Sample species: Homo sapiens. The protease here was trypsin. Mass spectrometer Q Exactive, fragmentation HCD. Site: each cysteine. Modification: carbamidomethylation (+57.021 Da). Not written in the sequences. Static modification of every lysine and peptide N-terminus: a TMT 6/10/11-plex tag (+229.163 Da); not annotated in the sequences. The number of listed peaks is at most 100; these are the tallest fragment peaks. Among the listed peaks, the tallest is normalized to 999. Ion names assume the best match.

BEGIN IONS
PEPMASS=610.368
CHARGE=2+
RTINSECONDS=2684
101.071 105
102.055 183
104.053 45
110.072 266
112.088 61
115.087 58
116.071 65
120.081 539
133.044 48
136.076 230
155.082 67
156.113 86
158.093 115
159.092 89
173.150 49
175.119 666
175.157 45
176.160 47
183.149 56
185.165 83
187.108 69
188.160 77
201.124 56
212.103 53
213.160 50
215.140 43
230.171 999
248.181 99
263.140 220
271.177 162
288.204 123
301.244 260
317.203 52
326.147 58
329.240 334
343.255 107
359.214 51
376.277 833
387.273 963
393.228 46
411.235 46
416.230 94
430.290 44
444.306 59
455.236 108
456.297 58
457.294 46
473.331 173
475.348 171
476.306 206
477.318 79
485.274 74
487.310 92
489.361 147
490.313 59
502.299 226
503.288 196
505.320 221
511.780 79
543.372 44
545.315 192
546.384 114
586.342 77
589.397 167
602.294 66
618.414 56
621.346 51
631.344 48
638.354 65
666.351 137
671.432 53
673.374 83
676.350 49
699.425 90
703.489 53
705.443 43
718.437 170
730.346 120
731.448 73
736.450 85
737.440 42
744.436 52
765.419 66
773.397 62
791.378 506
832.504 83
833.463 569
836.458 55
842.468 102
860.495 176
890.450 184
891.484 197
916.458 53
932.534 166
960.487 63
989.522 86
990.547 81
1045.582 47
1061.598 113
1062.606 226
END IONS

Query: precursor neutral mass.
1218.721 Da, the result of (m/z minus 1.00728) times 2.

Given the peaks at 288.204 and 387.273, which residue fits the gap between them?
Subtraction gives 99.069, which matches the residue mass of valine (V) (99.068).

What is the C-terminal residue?
Residue: arginine (R).

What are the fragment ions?
175.119 → y1
288.204 → y2
387.273 → y3
502.299 → y4
631.344 → y5
744.436 → y6
329.240 → b1
476.306 → b2
589.397 → b3
718.437 → b4
833.463 → b5
932.534 → b6
158.093 → y1-NH3
271.177 → y2-NH3
485.274 → y4-NH3
301.244 → a1
102.055 → imm(E)
112.088 → imm(R-NH3)
120.081 → imm(F)
230.171 → cleaved tag

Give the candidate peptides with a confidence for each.
1. VFLEN(+0.98)VIR 99%

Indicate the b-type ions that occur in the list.
b1, b2, b3, b4, b5 and b6.

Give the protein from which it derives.
Histone H4 (H4C1, P62805), residues 61 to 68.